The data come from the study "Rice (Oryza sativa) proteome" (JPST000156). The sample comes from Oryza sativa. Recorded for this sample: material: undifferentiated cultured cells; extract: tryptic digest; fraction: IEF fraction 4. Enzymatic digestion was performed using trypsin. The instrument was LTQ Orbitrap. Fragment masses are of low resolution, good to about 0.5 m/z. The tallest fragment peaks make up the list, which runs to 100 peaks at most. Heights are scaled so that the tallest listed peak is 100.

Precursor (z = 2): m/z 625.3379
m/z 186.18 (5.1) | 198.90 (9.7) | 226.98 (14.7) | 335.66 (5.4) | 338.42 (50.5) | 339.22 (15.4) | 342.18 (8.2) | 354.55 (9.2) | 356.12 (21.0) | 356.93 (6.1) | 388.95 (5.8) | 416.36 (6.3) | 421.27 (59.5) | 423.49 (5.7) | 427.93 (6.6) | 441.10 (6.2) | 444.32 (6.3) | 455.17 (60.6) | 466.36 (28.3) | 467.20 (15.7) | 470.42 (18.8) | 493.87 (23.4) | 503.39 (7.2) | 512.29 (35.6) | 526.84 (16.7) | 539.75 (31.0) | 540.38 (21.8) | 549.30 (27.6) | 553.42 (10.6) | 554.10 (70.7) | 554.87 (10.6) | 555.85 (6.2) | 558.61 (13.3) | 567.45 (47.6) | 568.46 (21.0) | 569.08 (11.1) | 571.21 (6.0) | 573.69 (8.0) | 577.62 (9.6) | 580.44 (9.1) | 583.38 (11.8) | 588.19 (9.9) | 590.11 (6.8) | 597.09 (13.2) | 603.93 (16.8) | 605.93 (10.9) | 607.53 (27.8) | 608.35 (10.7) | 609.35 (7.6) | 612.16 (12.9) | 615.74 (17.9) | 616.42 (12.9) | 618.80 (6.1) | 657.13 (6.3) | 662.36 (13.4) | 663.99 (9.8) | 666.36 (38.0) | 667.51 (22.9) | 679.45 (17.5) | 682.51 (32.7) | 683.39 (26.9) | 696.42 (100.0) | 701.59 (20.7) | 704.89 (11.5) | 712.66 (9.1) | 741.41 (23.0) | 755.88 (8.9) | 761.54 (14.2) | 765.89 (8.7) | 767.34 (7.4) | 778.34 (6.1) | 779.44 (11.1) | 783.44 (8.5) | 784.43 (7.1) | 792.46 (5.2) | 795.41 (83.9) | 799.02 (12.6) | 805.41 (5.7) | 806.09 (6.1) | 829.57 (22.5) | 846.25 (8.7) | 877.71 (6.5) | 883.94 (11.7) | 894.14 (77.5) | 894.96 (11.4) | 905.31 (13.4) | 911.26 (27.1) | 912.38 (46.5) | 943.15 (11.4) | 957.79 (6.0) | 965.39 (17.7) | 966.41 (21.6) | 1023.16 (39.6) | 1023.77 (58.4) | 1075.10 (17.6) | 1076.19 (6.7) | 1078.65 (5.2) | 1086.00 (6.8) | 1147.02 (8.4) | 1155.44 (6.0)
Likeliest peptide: LIEVVFQNC(cam)K (prob. 0.99)
PTMs: carbamidomethylation on C9
Error: +6.1 ppm
Backbone bonds with an ion: 7 of 9
Measured neutral mass: 1248.661 Da
Ions assigned: 696.42 -> y5 | 795.41 -> y6 | 455.17 -> b4 | 421.27 -> y3 | 1023.77 -> y8 | 512.29 -> y8(2+) | 549.30 -> y4 | 829.57 -> b7 | 356.12 -> b3 | 701.59 -> b6 | 616.42 -> precursor-18(2+) | 569.08 -> y9(2+) | 356.93 -> b3 isotope | 778.34 -> y6-17